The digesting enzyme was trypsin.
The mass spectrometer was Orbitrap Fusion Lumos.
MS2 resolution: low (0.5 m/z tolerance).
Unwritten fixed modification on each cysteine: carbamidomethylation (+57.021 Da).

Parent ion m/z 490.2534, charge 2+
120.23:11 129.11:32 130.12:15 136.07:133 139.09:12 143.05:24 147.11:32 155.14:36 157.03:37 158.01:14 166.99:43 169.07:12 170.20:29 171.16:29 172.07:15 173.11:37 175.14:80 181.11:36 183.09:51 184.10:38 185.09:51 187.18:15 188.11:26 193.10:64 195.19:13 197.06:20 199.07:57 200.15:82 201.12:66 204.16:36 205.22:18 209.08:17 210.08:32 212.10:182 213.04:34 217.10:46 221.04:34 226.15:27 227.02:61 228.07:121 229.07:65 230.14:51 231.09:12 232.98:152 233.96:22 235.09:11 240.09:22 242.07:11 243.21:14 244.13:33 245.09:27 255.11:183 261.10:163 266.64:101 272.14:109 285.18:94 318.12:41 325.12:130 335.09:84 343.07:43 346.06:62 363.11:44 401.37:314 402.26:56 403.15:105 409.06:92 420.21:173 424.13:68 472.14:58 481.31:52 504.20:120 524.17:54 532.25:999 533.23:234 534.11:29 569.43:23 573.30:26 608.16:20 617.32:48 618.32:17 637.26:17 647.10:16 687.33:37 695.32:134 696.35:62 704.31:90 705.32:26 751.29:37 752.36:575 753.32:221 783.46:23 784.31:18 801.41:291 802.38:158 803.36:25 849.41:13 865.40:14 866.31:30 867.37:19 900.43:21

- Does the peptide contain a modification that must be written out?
  None.

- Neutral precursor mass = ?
  First m/z − 1.00728, then × 2: 978.492 Da.

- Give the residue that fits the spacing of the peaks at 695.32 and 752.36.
  The observed gap, 57.04, agrees with the residue mass of glycine (G), 57.02.

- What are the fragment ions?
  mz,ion
136.07,Y immonium
175.14,y1+
200.15,a3+
210.08,b3-H2O+
228.07,b3+
255.11,y2-NH3+
266.64,y4++
272.14,y2+
285.18,b4+
420.21,a5+
532.25,y4+
533.23,y4+ isotope
695.32,y5+
696.35,y5+ isotope
752.36,y6+
753.32,y6+ isotope

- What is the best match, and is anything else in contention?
  GGIGYPYPR (very strong)

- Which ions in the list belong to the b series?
  b3 and b4.

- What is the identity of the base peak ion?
  m/z 532.25 represents y4+, namely the last 4 residues (PYPR), charge 1+.